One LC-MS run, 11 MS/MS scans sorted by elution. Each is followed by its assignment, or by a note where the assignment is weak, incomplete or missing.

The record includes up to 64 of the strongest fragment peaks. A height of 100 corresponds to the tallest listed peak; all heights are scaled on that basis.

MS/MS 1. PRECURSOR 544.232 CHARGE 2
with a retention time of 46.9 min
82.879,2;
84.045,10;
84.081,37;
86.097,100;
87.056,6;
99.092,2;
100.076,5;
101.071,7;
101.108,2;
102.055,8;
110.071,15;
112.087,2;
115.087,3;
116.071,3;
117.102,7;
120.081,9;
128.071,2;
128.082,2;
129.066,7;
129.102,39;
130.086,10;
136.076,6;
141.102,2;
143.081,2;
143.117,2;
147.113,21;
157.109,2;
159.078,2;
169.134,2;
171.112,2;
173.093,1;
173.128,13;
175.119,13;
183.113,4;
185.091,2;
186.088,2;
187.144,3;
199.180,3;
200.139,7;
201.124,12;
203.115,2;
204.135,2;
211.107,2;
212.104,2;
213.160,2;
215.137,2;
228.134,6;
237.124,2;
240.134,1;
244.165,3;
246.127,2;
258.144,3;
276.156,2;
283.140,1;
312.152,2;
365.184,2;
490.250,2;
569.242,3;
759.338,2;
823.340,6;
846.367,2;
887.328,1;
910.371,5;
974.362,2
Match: ISGNM[Oxidation]GM[Dioxidation]AMK
Confidence: 55%
Lower-ranked matches: ISGNM[Oxidation]GMAM[Dioxidation]K [25%]; ISGNMGM[Dioxidation]AM[Oxidation]K [10%]
Explained peaks (best match): 86.097: immonium L/I; 129.102: y1-H2O; 84.081: immonium K-NH3; 147.113: y1; 173.128: a2; 201.124: b2; 130.086: y1-NH3; 823.340: y8-CH4SO; 87.056: immonium N; 910.371: y9-CH4SO; 183.113: b2-H2O; 258.144: b3; 569.242: y5; 974.362: y9; 101.108: immonium K; 887.328: y8; 240.134: b3-H2O

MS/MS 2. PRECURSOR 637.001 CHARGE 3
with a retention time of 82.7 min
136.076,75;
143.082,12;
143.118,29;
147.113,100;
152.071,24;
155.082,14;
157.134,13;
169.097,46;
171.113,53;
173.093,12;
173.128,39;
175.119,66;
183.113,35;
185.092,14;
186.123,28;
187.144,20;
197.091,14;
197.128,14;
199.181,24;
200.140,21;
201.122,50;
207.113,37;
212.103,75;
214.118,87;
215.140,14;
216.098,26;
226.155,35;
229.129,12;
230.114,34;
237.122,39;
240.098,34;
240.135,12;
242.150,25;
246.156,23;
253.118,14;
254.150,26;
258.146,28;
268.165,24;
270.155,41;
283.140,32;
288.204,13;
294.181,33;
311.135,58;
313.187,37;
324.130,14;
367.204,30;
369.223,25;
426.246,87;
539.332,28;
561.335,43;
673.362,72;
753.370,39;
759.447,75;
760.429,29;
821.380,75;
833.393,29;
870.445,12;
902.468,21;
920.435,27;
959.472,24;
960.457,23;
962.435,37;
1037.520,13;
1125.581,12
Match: EGHPVTAEVTQPTPAVFK with an M+1 precursor
Confidence: 90%
PTMs: none
Calculated monoisotopic mass: 1906.9789 Da
Explained peaks: 147.113: y1; 821.380: b8; 759.447: y7; 561.335: y5; 294.181: y2; 920.435: b9; 197.128: y3 2+; 324.130: b3

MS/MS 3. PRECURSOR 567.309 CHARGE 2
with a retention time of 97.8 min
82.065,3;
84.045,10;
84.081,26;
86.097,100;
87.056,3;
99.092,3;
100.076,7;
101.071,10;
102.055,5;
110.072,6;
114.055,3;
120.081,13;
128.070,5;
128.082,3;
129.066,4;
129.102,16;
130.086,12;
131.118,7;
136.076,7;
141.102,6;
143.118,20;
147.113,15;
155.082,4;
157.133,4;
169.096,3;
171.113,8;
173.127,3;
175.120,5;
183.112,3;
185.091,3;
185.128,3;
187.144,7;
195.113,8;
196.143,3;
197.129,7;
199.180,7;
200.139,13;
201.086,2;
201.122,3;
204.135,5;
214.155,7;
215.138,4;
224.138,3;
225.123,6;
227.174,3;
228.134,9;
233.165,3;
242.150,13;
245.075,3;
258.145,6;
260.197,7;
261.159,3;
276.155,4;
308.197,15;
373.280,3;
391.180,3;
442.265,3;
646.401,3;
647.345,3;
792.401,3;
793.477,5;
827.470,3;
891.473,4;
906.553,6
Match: IQVALWM[Oxidation]AGK with an M+1 precursor
Confidence: 25%
Lower-ranked matches: IQVALW[Oxidation]MAGK with an M+1 precursor [5%]
Explained peaks (best match): 86.097: immonium L/I; 84.081: immonium K-NH3; 129.102: y1-H2O; 147.113: y1; 242.150: b2; 130.086: y1-NH3; 84.045: immonium Q-NH3; 101.071: immonium Q; 214.155: a2; 258.145: y3-NH3; 225.123: b2-NH3; 204.135: y2; 891.473: y8; 224.138: b2-H2O; 792.401: y7

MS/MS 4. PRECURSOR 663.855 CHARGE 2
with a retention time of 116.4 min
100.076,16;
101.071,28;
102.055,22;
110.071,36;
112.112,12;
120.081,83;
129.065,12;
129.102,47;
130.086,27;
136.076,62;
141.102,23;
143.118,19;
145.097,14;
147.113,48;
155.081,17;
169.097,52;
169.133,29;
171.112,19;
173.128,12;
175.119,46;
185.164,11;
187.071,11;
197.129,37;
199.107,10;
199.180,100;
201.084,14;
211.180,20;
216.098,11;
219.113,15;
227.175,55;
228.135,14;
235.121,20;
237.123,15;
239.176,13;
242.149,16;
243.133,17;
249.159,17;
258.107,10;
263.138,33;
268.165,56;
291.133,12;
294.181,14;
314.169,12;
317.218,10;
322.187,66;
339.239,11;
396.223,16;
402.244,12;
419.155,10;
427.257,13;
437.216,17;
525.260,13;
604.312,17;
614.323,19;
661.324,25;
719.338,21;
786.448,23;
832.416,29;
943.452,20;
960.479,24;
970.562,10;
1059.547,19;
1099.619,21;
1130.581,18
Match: VPAVQIDGD[Dehydrated]GVFK
Confidence: 80%
Explained peaks: 120.081: immonium F; 268.165: b3; 147.113: y1; 129.102: y1-H2O; 197.129: b2; 169.133: a2; 832.416: y8; 101.071: immonium Q; 130.086: y1-NH3; 960.479: y9; 719.338: y7; 943.452: y9-NH3; 1059.547: y10; 614.323: y12 2+; 1130.581: y11; 604.312: y6; 396.223: int. PAVQ; 294.181: y2

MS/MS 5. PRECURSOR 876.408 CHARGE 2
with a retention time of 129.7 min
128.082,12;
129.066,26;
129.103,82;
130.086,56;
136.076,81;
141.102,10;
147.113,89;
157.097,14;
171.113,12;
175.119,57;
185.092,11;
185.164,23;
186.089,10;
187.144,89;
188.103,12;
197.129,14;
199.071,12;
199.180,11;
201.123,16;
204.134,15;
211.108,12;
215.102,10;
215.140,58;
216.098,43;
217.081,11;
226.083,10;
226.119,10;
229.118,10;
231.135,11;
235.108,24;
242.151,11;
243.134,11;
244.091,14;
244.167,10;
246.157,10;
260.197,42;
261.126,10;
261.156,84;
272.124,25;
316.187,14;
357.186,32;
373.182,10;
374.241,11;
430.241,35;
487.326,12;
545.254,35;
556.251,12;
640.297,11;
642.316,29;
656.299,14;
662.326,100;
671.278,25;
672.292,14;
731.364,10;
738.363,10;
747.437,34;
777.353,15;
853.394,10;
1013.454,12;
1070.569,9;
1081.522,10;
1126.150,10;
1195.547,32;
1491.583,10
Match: GVDFHDVQDYADEIK with an M+1 precursor
Confidence: 99%
PTMs: none
Calculated monoisotopic mass: 1749.7846 Da
Explained peaks: 147.113: y1; 129.103: a2; 136.076: immonium Y; 130.086: y1-NH3; 260.197: y2; 1195.547: y10; 272.124: b3; 671.278: b6; 157.097: b2; 556.251: b5; 853.394: y7; 738.363: y6

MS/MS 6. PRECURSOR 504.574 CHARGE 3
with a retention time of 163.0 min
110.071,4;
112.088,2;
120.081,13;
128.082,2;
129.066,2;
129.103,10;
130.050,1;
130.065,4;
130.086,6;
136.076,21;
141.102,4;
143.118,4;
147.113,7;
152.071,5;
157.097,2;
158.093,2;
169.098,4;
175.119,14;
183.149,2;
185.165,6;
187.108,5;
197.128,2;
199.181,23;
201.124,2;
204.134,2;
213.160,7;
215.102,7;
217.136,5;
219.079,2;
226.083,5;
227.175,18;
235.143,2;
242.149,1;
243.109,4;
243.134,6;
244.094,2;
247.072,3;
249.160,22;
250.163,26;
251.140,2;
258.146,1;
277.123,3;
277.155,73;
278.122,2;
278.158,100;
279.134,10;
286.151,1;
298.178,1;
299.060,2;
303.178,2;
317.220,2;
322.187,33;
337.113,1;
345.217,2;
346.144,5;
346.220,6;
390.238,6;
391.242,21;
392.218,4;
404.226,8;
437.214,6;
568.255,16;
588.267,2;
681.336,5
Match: VDMLENQIMDFR with an M+1 precursor
Confidence: 98%
PTMs: none
Calculated monoisotopic mass: 1509.6956 Da
Explained peaks: 322.187: y2; 568.255: y4; 175.119: y1; 120.081: immonium F; 215.102: b2; 437.214: y3; 346.144: b3; 187.108: a2; 681.336: y5; 112.088: immonium R-NH3; 588.267: b5; 158.093: y1-NH3

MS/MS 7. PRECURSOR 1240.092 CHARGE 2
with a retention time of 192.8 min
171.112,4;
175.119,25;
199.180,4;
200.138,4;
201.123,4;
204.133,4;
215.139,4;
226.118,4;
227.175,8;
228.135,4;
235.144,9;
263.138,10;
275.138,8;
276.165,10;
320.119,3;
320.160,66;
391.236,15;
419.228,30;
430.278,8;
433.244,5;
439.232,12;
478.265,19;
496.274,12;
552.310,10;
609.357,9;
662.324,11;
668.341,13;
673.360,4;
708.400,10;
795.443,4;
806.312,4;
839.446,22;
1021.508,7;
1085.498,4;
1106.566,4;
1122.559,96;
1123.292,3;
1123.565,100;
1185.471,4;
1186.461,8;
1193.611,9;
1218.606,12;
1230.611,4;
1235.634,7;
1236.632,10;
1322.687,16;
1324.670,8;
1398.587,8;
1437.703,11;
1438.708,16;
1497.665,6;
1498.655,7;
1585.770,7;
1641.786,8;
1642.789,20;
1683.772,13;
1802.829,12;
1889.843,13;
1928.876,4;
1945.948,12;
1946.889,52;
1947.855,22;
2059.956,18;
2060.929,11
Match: GVYVIGSC[Carbamidomethyl]GFDSIPADMGVLYTR with an M+2 precursor
Confidence: 99%
PTMs: carbamidomethylation on C8
Calculated monoisotopic mass: 2476.1767 Da
Explained peaks: 1123.565: y10 iso1; 1122.559: y10; 320.160: b3; 419.228: b4; 175.119: y1; 839.446: y7; 1642.789: y15 iso1; 1438.708: y13 iso1; 1322.687: y12; 391.236: a4; 1218.606: y11-NH3; 439.232: y3; 1437.703: y13; 552.310: y4; 1236.632: y11 iso1; 276.165: y2; 708.400: y6; 1641.786: y15; 1235.634: y11; 433.244: int. YVIG; 1928.876: y18-NH3

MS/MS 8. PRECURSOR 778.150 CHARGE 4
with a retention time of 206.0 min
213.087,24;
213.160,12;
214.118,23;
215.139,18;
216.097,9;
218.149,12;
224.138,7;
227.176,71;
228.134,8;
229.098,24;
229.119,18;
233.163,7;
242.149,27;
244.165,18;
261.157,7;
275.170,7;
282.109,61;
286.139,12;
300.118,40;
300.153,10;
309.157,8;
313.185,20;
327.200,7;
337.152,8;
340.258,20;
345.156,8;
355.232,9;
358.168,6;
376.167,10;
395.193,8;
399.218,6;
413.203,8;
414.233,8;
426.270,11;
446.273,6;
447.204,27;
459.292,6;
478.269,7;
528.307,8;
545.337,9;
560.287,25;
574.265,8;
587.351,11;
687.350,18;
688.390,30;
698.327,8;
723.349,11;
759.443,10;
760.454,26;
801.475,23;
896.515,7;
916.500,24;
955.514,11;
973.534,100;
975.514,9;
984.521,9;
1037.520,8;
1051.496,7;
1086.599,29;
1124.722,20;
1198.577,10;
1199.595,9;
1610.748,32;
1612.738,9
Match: PMFAIYTNVC[Carbamidomethyl]KDAVPDSLLGDLTQQLAK with an M+1 precursor
Confidence: 99%
PTMs: carbamidomethylation on C10
Calculated monoisotopic mass: 3107.5671 Da
Explained peaks: 973.534: y9; 282.109: int. PDS-H2O; 300.118: int. PDS; 1610.748: b14; 688.390: y6; 1086.599: y10; 447.204: b4; 560.287: b5; 229.098: b2; 916.500: y8; 801.475: y7; 313.185: int. QLA; 218.149: y2; 286.139: int. DAV; 723.349: b6; 955.514: y9-H2O; 587.351: y5; 376.167: b3; 414.233: int. KDAV; 1037.520: b9; 413.203: int. PDSL; 478.269: y9-H2O 2+; 459.292: y4; 358.168: int. TQQ

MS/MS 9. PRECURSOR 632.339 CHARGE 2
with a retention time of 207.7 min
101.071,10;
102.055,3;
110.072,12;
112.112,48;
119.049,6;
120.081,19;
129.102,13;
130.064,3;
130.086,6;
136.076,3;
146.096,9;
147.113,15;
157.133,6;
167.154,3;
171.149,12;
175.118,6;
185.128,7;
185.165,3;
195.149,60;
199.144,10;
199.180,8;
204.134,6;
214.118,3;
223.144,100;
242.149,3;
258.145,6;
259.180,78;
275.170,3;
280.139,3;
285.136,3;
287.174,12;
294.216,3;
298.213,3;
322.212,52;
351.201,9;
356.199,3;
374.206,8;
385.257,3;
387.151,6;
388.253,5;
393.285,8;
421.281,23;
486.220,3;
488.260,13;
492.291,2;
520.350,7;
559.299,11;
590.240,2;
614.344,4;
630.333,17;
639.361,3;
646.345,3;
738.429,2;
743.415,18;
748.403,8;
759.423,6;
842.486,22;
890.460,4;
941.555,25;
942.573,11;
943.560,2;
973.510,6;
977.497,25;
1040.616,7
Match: [Delta:H(2)C(2)]-FLSMLEELQK
Confidence: 70%
Explained peaks: 259.180: a2; 977.497: y8; 120.081: immonium F; 147.113: y1; 129.102: y1-H2O; 287.174: b2; 101.071: immonium Q; 146.096: a1; 374.206: b3; 130.086: y1-NH3; 759.423: y6; 258.145: y2-NH3; 388.253: y3; 890.460: y7; 275.170: y2; 356.199: b3-H2O; 646.345: y5; 102.055: immonium E

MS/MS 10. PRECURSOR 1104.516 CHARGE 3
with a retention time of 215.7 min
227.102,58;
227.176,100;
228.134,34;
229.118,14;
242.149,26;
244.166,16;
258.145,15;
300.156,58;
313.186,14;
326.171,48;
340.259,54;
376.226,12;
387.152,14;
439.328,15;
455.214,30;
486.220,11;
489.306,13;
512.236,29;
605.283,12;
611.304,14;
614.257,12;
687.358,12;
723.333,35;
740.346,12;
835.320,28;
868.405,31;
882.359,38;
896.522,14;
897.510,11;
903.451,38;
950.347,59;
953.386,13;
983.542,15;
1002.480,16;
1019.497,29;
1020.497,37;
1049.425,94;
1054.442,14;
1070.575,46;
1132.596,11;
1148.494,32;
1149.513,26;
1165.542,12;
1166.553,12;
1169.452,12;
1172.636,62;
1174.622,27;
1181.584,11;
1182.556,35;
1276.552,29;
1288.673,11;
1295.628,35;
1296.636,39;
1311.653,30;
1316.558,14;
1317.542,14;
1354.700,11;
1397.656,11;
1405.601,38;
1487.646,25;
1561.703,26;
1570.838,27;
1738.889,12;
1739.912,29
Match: SGIQNMLQFYIPEVEGVEQVVDDDDDVEK with an M+1 precursor
Confidence: 90%
PTMs: none
Calculated monoisotopic mass: 3309.5235 Da
Explained peaks: 1049.425: y9; 950.347: y8; 326.171: int. PEV; 1296.636: b11 iso1; 1405.601: y12; 1020.497: b9 iso1; 1295.628: b11; 1182.556: b10; 1148.494: y10; 455.214: int. PEVE; 512.236: int. PEVEG; 1019.497: b9; 1276.552: y11; 835.320: y7; 1561.703: y14; 1487.646: y13-NH3; 1002.480: b9-NH3; 258.145: b3; 611.304: int. PEVEGV; 614.257: b6-NH3; 1166.553: b10-NH3 iso1; 1165.542: b10-NH3; 605.283: y5; 1397.656: y24-NH3 2+

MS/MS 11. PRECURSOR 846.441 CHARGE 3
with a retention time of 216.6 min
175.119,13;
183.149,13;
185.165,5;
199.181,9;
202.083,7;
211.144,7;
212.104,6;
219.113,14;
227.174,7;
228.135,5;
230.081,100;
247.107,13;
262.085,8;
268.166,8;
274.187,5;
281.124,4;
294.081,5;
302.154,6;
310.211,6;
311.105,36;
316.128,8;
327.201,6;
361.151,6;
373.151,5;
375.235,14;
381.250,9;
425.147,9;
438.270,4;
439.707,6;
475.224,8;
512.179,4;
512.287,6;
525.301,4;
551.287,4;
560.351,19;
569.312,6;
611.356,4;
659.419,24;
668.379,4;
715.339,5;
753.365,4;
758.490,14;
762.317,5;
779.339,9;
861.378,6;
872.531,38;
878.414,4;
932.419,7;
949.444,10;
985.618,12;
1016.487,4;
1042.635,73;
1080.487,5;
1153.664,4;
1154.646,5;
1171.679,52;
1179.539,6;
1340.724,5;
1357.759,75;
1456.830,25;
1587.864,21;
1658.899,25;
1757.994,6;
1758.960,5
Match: YM[Oxidation]NSGPIVAMVWEGLNVVK[Carboxymethyl]TVR
Confidence: 45%
Explained peaks: 311.105: b2; 375.235: y3; 247.107: b2-CH4SO; 175.119: y1; 949.444: b9; 779.339: b7; 425.147: b3; 932.419: b9-NH3; 861.378: b8-NH3; 1179.539: b11; 361.151: b3-CH4SO; 1154.646: y10-H2O; 1758.960: y15; 1080.487: b10; 762.317: b7-NH3; 715.339: b7-CH4SO; 1340.724: y11-H2O; 274.187: y2; 878.414: b8; 512.179: b4; 1016.487: b10-CH4SO

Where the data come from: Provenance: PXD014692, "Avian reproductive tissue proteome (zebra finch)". Organism of origin: Taeniopygia guttata. Gonads dounced in RIPA buffer, 150 µg protein run on NuPAGE gel, 4 molecular-weight fractions per sample, in-gel trypsin digestion, StageTip desalting; EASY-nLC 1200 C18 215-min gradient, Q Exactive HF Top20 DDA, MaxQuant LFQ. Experimental condition: run type: fraction series; extract: RIPA buffer protein extract, SDS-PAGE in-gel tryptic digest. Protease: trypsin. Fragmentation method: HCD.